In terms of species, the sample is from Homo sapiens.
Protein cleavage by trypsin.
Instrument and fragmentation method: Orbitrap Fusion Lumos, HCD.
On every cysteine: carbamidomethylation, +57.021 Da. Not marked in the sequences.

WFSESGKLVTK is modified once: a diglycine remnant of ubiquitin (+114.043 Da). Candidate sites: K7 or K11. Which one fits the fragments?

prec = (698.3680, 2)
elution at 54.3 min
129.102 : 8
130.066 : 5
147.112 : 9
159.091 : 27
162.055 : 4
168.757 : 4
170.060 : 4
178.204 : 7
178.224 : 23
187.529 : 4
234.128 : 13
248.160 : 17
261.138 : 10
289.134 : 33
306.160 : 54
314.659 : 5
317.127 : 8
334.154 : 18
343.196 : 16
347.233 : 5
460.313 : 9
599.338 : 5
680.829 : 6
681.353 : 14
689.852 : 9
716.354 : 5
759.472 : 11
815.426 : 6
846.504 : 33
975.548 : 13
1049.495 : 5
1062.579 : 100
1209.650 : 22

Answer: K7 (WFSESGK(gg)LVTK). K7 accounts for y1 at 147.112, y2 at 248.160 and y4 at 460.313, which K11 cannot do.

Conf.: high
Ion assignments: y1 +K 147.11; y2 +T 248.16; y3 +V 347.23; y4 +L 460.31; y6 +GK(gg) 759.47; y7 +S 846.50; y8 +E 975.55; y9 +S 1062.58; y10 +F 1209.65; b2 +WF 334.15; b8 1049.50; y1-H2O 129.10; a2 306.16; prec-NH3^2+ 689.85; imm W 159.09